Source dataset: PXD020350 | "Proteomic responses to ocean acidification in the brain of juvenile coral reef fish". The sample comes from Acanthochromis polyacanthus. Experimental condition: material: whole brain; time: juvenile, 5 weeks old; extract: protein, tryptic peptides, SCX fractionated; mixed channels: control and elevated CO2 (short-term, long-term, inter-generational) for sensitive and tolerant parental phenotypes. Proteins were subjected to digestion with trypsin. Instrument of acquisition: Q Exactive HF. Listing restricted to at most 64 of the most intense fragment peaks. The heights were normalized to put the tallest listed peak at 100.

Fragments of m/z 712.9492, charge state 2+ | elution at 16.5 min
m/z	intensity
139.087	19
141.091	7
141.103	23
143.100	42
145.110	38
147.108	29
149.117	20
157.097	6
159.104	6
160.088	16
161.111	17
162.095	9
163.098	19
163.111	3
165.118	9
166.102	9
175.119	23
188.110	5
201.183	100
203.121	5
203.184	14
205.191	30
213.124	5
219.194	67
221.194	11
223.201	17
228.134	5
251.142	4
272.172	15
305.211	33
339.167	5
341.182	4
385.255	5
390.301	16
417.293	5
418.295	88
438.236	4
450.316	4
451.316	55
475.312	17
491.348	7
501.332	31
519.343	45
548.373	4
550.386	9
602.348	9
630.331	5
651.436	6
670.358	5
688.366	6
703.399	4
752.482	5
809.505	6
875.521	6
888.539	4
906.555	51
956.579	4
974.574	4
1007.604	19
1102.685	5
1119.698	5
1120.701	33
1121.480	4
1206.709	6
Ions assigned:
ion	m/z
y1 +K[iTRAQ8plex]	451.316
y2 +V	550.386
y3 +T	651.436
y4 +T	752.482
y5 +G	809.505
y6 +P	906.555
y7 +T	1007.604
b1 +[iTRAQ8plex]-L	418.295
b2 +T	519.343
b6	875.521
b7 +V	974.574
y6-H2O	888.539
b2-H2O	501.332
b7-H2O	956.579
a1	390.301
a2	491.348
tag ion	305.211
Peptide candidates:
1) [iTRAQ8plex]-LTPGTTVK[iTRAQ8plex] - 99%
Mods: an iTRAQ 8-plex tag on the N-terminus and an iTRAQ 8-plex tag on K8; Formula: C50[13C]14H113N15[15N]2O18; Error: -1.5 ppm; Share of listed intensity explained: 36%; Bonds covered: 7 of 7; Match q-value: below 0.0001; Source protein: RAB1A, member RAS oncogene family b (A0A3Q1G4W5); Protein positions: 189-196; Observed mass: 1423.884 Da; Order taken from the database: none